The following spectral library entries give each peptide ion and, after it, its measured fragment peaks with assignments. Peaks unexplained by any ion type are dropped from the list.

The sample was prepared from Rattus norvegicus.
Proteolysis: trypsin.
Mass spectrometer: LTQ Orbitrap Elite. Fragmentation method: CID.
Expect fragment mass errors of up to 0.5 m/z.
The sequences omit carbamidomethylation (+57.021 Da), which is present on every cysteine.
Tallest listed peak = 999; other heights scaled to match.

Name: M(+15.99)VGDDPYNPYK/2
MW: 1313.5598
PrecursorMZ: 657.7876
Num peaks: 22
219.11 112 a2
247.19 114 b2
407.20 453 y3
419.04 103 b4
503.31 73 y4-H2O
521.18 120 y4
534.15 378 b5
535.14 98 b5 isotope
584.49 78 y10++
631.37 679 b6
632.50 90 b6 isotope
648.50 999 parent-H2O++
781.39 687 y6
782.39 241 y6 isotope
896.44 254 y7
897.39 74 y7 isotope
908.35 375 b8
909.47 180 b8 isotope
1011.44 94 y8
1068.44 766 y9
1069.49 351 y9 isotope
1167.49 73 y10
Match confidence: 0.99